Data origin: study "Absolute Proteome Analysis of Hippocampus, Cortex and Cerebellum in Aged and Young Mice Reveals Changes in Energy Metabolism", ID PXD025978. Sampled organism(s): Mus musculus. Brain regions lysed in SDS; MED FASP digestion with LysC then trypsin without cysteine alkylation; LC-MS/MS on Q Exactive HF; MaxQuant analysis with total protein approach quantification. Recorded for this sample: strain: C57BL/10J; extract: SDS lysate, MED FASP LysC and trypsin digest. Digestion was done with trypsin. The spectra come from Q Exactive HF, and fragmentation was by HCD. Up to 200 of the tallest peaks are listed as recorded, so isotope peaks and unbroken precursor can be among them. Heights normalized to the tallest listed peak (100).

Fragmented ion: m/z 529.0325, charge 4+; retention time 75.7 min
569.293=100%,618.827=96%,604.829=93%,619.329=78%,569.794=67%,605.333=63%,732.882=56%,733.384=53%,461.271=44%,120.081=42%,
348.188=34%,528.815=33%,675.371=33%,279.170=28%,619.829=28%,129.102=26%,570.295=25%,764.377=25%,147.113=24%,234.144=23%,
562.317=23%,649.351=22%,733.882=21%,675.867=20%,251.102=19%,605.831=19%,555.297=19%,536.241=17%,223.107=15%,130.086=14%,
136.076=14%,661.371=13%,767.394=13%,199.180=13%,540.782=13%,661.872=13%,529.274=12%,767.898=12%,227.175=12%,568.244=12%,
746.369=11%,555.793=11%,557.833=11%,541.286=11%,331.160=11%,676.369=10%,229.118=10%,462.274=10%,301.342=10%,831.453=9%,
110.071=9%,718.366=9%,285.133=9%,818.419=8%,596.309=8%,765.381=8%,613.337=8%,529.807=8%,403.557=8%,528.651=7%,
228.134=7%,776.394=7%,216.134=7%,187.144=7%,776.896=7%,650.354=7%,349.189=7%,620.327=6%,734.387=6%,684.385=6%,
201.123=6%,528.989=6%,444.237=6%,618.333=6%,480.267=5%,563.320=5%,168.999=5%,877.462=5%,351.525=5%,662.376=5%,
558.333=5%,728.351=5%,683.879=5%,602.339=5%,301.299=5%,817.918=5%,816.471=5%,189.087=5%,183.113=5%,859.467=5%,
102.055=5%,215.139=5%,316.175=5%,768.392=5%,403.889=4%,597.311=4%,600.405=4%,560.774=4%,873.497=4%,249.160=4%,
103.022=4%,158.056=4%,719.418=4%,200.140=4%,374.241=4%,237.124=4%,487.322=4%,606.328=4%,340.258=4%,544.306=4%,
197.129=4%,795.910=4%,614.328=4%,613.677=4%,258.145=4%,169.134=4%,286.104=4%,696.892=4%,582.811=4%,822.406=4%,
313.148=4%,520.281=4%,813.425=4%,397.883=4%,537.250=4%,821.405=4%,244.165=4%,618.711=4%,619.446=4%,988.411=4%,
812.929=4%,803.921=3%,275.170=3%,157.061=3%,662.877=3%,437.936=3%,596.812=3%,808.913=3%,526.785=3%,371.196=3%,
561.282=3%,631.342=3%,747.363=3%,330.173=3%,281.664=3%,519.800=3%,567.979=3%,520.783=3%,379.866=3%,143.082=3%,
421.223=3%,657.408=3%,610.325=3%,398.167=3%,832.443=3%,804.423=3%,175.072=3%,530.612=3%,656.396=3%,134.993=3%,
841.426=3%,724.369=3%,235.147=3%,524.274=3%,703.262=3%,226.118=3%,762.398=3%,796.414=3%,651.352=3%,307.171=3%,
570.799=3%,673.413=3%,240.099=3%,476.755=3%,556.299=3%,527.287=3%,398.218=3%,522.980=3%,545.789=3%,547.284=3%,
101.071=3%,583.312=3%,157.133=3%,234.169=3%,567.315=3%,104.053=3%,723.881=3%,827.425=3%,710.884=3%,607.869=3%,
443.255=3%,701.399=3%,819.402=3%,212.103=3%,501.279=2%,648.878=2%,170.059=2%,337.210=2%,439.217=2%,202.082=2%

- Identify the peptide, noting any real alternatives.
  TYRDFRLQGVLDSTLNSK (confidence 99%)

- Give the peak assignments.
  * 147.113 = y1
* 234.144 = y2
* 348.188 = y3
* 461.271 = y4
* 562.317 = y5
* 281.664 = y5++
* 649.351 = y6
* 764.377 = y7
* 877.462 = y8
* 421.223 = b3
* 536.241 = b4
* 476.755 = b7++
* 540.782 = b8++
* 569.293 = b9++
* 379.866 = b9+++
* 618.827 = b10++
* 675.371 = b11++
* 732.882 = b12++
* 776.394 = b13++
* 129.102 = y1-H2O
* 130.086 = y1-NH3
* 216.134 = y2-H2O
* 330.173 = y3-H2O
* 331.160 = y3-NH3
* 544.306 = y5-H2O
* 631.342 = y6-H2O
* 316.175 = y6-H2O++
* 746.369 = y7-H2O
* 821.405 = b6-H2O
* 560.774 = b9-NH3++
* 723.881 = b12-H2O++
* 724.369 = b12-NH3++
* 767.394 = b13-H2O++
* 817.918 = b14-H2O++
* 237.124 = a2
* 187.144 = TL-CO internal
* 189.087 = ST internal
* 197.129 = TL-H2O internal
* 200.140 = LN-CO internal
* 201.123 = LD-CO internal
* 202.082 = NS internal
* 215.139 = TL internal
* 228.134 = LN internal
* 229.118 = LD internal
* 101.071 = immonium Q
* 120.081 = immonium F
* 136.076 = immonium Y
* 235.147 = y2 13C
* 349.189 = y3 13C
* 462.274 = y4 13C
* 537.250 = b4 13C
* 541.286 = b8++ 13C
* 563.320 = y5 13C
* 569.794 = b9++ 13C
* 570.295 = b9++ 13C2
* 570.799 = b9++ 13C3
* 619.329 = b10++ 13C
* 619.829 = b10++ 13C2
* 620.327 = b10++ 13C3
* 650.354 = y6 13C
* 651.352 = y6 13C2
* 675.867 = b11++ 13C
* 676.369 = b11++ 13C2
* 733.384 = b12++ 13C
* 733.882 = b12++ 13C2
* 734.387 = b12++ 13C3
* 765.381 = y7 13C
* 767.898 = b13-H2O++ 13C
* 776.896 = b13++ 13C
* 818.419 = b14-H2O++ 13C
* 822.406 = b6-H2O 13C

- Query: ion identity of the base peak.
  m/z: 569.293 | Ion: b9++ | Description: the first 9 residues (TYRDFRLQG), charge 2+

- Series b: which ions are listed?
  b3, b4, b7, b8, b9, b10, b11, b12 and b13.

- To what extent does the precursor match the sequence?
  The error is +2.1 ppm, given a calculated m/z of 529.0314.